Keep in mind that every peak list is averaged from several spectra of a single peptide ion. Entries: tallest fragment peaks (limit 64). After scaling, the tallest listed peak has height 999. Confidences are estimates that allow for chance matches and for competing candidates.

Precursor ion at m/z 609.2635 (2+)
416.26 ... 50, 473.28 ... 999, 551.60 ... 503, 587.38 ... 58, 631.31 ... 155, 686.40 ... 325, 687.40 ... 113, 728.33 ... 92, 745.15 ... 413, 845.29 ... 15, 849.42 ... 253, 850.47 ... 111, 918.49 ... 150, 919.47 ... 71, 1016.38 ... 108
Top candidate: SNS[Phospho]YVNPTQK
Est. probability: 75%
Lower-ranked matches: S[Phospho]NSYVNPTQK (confidence 20%)
The site of the modification is ambiguous.
Peaks accounted for (best match):
- 416.26: y7-H2O++
- 473.28: y4
- 587.38: y5
- 631.31: b5
- 686.40: y6
- 687.40: y6 13C
- 728.33: b6-NH3
- 745.15: b6
- 845.29: b8-H3PO4
- 849.42: y7
- 850.47: y7 13C
- 918.49: y8-H3PO4
- 919.47: y8-H3PO4 13C
- 1016.38: y8

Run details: The sample material stems from Plasmodium falciparum. Peptides were fragmented with CID. Fragment tolerance: 0.5 m/z.